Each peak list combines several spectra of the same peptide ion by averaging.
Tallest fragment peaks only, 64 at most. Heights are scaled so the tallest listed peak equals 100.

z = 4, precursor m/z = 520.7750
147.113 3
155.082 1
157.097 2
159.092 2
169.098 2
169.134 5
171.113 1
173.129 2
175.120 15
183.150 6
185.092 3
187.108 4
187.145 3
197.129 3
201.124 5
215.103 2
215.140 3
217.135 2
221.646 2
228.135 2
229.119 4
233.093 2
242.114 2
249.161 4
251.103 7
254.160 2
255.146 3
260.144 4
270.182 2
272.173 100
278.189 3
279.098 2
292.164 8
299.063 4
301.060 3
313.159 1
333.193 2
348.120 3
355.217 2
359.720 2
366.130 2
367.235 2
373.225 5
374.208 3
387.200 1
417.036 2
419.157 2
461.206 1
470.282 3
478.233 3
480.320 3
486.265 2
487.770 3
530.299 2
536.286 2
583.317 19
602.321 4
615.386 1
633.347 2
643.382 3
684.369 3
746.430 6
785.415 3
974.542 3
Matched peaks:
- y1 +R, 175.120
- y2 +P, 272.173
- y3 +D, 387.200
- y4 +V, 486.265
- y5 +P, 583.317
- y5²⁺, 292.164
- y6 +T, 684.369
- y7 +T, 785.415
- b2 +MK, 260.144
- b3 +L, 373.225
- b4 +P, 470.282
- b6 +IY, 746.430
- b8 +LD, 974.542
- b8²⁺, 487.770
- y2-H2O, 254.160
- y2-NH3, 255.146
- b3-H2O, 355.217
- PV-CO internal, 169.134
- VD-CO internal, 187.108
- PV internal, 197.129
- LD-CO internal, 201.124
- VD internal, 215.103
- LD internal, 229.119
- YS-H2O internal, 233.093
- YS internal, 251.103
- DY internal, 279.098
- DYS-H2O internal, 348.120
- DYS internal, 366.130
- PIY internal, 374.208
- PIYLD internal, 602.321
Possible peptides:
1. MKLPIYLDYSATTPVDPR, probability 99%
Monoisotopic mass: 2079.0711 Da; Bonds covered: 12 of 17; From protein: Cysteine desulfurase IscS (iscS, P0A6B7); Position in protein: 1-18; Species: Escherichia coli

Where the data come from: The sample was prepared from Escherichia coli. The fragments were produced by HCD.